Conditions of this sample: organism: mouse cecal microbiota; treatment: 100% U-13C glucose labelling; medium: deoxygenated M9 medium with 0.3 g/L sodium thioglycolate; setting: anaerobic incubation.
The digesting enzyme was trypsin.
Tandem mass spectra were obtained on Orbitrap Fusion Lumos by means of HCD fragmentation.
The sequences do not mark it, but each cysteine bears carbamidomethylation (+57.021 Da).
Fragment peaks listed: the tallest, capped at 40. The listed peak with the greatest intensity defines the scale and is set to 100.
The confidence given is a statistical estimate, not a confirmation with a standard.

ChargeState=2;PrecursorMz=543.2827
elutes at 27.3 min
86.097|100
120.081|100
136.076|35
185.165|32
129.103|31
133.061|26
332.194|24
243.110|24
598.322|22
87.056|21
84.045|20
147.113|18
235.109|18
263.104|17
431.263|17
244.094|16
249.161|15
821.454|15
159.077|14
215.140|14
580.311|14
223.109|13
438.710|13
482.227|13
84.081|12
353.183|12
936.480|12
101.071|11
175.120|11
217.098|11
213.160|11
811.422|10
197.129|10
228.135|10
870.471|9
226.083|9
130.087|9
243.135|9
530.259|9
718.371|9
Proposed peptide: QQIEVLNQN - fairly high, 90%
Molecular formula: C45H76N14O17
Mass error: -0.4 ppm
Share of listed intensity explained: 38%
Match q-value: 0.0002
Precursor neutral mass: 1084.551 Da
Residues whose order the peaks leave open: Q1-V5, L6-Q8
Interpreted peaks:
- Imm-E-H2O, 84.05
- Imm-L/I, 86.10
- Imm-N, 87.06
- a(1), 101.07
- y(1), 133.06
- y(2)-H2O, 243.11
- y(2)-NH3, 244.09
- b(3)-NH3, 353.18
- b(4)-NH3, 482.23
- b(5)-H2O, 580.31
- b(5), 598.32
- y(7)-H2O, 811.42
- b(8)-NH3, 936.48